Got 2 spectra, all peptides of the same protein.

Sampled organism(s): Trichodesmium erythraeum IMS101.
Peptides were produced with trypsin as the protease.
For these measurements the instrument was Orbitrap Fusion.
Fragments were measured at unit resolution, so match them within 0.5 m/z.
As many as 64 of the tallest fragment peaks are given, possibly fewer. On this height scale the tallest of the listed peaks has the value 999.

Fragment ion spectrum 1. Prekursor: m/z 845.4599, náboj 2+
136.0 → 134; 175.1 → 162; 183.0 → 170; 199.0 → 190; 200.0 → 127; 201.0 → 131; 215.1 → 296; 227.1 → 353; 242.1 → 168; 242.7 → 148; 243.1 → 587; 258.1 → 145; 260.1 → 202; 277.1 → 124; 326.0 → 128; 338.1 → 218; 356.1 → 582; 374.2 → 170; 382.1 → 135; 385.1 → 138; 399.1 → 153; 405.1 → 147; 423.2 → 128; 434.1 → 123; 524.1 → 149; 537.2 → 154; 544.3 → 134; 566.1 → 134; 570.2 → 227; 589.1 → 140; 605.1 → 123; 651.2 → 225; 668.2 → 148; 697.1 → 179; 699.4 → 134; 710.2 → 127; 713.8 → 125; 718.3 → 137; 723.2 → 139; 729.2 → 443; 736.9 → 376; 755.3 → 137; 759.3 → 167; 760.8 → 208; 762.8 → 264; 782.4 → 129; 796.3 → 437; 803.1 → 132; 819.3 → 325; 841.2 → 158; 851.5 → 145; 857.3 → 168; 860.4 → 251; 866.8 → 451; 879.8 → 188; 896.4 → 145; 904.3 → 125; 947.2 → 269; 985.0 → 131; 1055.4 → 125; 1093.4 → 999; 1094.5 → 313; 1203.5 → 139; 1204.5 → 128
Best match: ELLIQPEAPEFYLK (near certain)
Assignments: imm(Y) at 136.0 | a2 at 215.1 | y2-H2O at 242.1 | b2 at 243.1 | y2 at 260.1 | b3-H2O at 338.1 | b3 at 356.1 | y3-H2O at 405.1 | y3 at 423.2 | y4 at 570.2 | y5 at 699.4 | y6 at 796.3 | y9 at 1093.4 | y9+i at 1094.5

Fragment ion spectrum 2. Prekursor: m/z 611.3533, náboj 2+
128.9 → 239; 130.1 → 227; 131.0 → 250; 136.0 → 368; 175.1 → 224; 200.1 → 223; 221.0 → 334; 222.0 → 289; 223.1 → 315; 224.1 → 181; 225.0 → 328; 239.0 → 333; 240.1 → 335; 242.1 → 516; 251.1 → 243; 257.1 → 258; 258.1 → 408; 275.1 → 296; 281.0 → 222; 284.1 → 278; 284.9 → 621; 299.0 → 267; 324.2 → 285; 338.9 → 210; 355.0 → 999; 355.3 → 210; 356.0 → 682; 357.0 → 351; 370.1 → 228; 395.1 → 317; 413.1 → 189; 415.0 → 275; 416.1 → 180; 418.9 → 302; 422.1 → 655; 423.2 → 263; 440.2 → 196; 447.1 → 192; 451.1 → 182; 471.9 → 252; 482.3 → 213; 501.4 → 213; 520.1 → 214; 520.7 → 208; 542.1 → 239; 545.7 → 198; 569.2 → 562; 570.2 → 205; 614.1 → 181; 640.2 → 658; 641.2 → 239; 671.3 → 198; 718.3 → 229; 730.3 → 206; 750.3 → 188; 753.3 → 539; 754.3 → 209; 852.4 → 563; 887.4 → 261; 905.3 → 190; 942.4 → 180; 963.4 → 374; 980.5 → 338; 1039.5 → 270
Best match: IQQVLAFFQK (near certain)
Assignments: b2-NH3 at 225.0 | b2 at 242.1 | y2-H2O at 257.1 | y2 at 275.1 | b3 at 370.1 | y3 at 422.1 | y3+i at 423.2 | b4-H2O at 451.1 | y4 at 569.2 | y4+i at 570.2 | y5 at 640.2 | y5+i at 641.2 | y6 at 753.3 | y6+i at 754.3 | y7 at 852.4 | y8 at 980.5

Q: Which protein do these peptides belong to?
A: Sulfotransferase (Tery_2859, Q110P1).

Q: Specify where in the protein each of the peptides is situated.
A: ELLIQPEAPEFYLK (392-405), IQQVLAFFQK (520-529).

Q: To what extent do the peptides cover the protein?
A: 24 of 832 residues; coverage 3%.